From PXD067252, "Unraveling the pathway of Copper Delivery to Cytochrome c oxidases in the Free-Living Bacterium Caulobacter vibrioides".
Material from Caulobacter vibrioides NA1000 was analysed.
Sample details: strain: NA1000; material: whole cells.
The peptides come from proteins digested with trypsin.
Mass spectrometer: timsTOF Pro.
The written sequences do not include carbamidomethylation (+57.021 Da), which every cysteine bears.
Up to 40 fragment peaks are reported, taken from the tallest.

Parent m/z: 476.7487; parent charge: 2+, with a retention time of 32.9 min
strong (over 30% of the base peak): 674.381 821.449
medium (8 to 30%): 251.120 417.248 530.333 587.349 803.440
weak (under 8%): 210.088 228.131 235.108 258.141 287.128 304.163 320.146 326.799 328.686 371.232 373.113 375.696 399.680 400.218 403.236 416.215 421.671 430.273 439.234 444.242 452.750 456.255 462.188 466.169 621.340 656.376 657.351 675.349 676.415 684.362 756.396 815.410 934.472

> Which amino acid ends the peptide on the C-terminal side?
R, that is, arginine.

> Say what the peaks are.
304.163,y2+
417.248,y3+
530.333,y4+
587.349,y5+
674.381,y6+
821.449,y7+
400.218,y3-NH3+
656.376,y6-H2O+
657.351,y6-NH3+
328.686,y6-H2O++
803.440,y7-H2O+
251.120,a2+
235.108,FS internal
371.232,SGII internal

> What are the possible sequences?
* MFSGIIER: 0.99

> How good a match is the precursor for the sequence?
Computed m/z 476.7497, giving -2.0 ppm error.

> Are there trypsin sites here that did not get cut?
None were missed.